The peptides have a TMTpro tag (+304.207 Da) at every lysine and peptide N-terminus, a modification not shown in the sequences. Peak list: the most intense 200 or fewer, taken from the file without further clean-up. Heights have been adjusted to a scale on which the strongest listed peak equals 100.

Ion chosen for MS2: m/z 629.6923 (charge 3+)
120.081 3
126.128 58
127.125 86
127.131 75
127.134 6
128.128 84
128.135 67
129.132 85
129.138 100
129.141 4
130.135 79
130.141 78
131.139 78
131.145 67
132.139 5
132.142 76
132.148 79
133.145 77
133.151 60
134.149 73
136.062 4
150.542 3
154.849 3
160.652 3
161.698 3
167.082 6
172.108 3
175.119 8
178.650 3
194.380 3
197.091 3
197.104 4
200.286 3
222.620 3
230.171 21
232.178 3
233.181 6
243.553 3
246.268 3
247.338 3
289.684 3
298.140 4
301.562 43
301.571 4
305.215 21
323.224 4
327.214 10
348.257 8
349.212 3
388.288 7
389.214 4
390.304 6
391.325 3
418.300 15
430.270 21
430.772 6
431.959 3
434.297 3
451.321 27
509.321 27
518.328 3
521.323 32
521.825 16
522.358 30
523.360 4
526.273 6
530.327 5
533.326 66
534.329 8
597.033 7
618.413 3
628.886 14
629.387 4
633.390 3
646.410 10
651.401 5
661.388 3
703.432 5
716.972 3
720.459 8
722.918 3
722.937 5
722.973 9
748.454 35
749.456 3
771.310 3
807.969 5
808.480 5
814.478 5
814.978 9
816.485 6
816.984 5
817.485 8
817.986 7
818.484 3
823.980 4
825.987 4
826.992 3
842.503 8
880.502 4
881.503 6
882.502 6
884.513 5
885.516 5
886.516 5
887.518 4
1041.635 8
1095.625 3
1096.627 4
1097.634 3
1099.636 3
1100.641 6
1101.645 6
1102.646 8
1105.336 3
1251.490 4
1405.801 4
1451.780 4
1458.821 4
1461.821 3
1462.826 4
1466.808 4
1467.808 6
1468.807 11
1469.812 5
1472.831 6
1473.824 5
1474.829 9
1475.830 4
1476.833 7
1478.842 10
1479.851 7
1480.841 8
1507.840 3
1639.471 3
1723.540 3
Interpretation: IDIGRLS(+79.97)PEAK [very strong]
Calculated monoisotopic mass: 1886.0524 Da; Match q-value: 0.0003; From protein: Tuberin (Tsc2, Q61037); Measured neutral mass: 1886.055 Da; Order taken from the database: L6-S7
Assignments:
tag reporter 129.14
tag reporter 127.13
tag reporter 129.13
tag reporter 128.13
tag reporter 132.15
tag reporter 130.14
tag reporter 130.14
tag reporter 131.14
tag reporter 133.15
tag reporter 132.14
tag reporter 127.13
tag reporter 134.15
tag reporter 131.15
tag reporter 128.14
b2 533.33
tag reporter 133.15
tag reporter 126.13
y4 748.45
b7-H3PO4²⁺ 521.32
y2 522.36
y1 451.32
cleaved tag 305.22
b5²⁺ 430.27
b7-H3PO4²⁺ iso1 521.83
b1 418.30
internal-IGR 327.21
b3 646.41
b2 iso1 534.33
b5-NH3 842.50
b7-H3PO4 1041.64
parent-H3PO4³⁺ 597.03
a1 390.30
tag reporter 127.13
b5²⁺ iso1 430.77
b4 703.43
tag reporter 132.14
y3 651.40
tag reporter 129.14
internal-PEA 298.14
y2 iso1 523.36
y4 iso1 749.46
y1-NH3 434.30
a3 618.41
y3-H2O 633.39

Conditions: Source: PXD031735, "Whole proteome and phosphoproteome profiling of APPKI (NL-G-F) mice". The sample is from Mus musculus. Sample conditions: material: brain. The protein sample was treated with trypsin for digestion. For these measurements the instrument was Q Exactive HF and fragmentation was done by HCD.